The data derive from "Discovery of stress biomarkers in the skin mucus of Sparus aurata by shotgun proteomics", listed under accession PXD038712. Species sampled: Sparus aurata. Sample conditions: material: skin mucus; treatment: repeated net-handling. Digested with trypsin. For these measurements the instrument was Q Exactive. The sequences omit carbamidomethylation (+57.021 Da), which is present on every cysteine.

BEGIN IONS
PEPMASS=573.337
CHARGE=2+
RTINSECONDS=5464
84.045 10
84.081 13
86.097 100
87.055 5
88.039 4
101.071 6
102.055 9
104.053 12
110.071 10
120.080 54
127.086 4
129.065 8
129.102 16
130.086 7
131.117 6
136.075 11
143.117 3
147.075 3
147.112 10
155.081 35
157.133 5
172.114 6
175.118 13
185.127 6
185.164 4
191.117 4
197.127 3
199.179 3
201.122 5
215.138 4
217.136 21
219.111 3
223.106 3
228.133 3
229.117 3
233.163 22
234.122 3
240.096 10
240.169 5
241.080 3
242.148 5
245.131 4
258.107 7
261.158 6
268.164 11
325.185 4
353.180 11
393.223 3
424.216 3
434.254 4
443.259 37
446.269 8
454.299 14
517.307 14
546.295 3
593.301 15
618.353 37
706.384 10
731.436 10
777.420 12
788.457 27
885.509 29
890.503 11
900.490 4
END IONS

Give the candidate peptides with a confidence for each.
LFPGITAATVR
Match confidence: 99%
Alternatives: -

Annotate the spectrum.
86.097 imm L/I, 120.080 imm F, 127.086 int PG-CO, 155.081 int PG, 175.118 y1, 197.127 int IT-H2O, 201.122 int TV, 215.138 int IT, 233.163 a2, 261.158 b2, 268.164 int PGI, 434.254 y9-H2O++, 443.259 y9++, 446.269 y4, 517.307 y5, 618.353 y6, 731.436 y7, 788.457 y8, 885.509 y9
Looks chimeric with: EQLAIAEFAR (2+), giving 258.107 b2, 393.223 y3, 593.301 y5, 706.384 y6, 777.420 y7, 890.503 y8